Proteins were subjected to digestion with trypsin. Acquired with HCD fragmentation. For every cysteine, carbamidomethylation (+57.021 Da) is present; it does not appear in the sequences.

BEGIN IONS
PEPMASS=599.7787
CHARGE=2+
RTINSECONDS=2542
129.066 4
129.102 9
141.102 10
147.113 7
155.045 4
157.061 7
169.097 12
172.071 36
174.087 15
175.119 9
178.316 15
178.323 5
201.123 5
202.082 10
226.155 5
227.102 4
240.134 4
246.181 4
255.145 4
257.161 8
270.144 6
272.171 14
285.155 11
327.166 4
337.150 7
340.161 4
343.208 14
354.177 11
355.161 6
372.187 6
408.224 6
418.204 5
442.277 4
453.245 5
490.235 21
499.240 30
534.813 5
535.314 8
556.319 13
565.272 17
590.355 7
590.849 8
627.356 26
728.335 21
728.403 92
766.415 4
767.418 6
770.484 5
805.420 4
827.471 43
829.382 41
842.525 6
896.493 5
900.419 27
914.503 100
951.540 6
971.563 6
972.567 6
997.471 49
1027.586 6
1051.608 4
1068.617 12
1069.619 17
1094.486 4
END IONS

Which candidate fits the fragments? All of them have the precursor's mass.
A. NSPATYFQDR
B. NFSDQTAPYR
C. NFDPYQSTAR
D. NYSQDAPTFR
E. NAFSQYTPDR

Chosen: A (NSPATYFQDR). Totals of matched b and y ions: 9 for A, 1 for B, 1 for C, 1 for D and 1 for E.

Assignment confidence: secure
Peaks accounted for: 174.087: a2 | 175.119: y1 | 202.082: b2 | 270.144: int PAT | 418.204: y3 | 490.235: y8-H2O^2 | 499.240: y8^2 | 565.272: y4 | 728.335: y5 | 829.382: y6 | 900.419: y7 | 997.471: y8
Probable second peptide in the scan: GNISVTANVAPR (2+, m/z 599.83): 172.071: b2 | 272.171: y2 | 285.155: b3 | 343.208: y3 | 372.187: b4 | 442.277: y4 | 556.319: y5 | 627.356: y6 | 728.403: y7 | 827.471: y8 | 914.503: y9 | 1027.586: y10